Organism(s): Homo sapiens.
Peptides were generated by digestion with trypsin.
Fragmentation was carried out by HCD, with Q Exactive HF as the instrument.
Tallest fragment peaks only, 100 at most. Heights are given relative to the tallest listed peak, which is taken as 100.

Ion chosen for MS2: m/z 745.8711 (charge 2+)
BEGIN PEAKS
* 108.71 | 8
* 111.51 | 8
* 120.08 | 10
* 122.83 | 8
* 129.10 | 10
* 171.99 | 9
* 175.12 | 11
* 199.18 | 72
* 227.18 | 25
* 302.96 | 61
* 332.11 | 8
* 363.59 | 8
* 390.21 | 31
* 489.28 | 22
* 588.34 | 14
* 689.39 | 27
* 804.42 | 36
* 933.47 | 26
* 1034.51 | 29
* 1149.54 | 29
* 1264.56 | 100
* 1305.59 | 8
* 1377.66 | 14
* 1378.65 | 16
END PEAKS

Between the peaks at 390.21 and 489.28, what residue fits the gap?
Spacing 99.07 -> valine (V), residue mass 99.07.

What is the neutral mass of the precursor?
From (m/z − 1.00728) × 2 we get 1489.728 Da.

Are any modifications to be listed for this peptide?
No, none.

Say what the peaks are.
y1	175.12
a2	199.18
b2	227.18
y3	390.21
y4	489.28
y6	689.39
y7	804.42
y8	933.47
y9	1034.51
y10	1149.54
y11	1264.56
y12	1377.66
y12 isotope	1378.65

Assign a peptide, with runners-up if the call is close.
ILDDTEDTVVSQR - 99%

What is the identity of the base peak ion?
What appears at m/z 1264.56 is y11, namely the last 11 residues (DDTEDTVVSQR), charge 1+.

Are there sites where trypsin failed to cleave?
Missed cleavages: none.

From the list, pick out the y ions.
y1, y3, y4, y6, y7, y8, y9, y10, y11 and y12.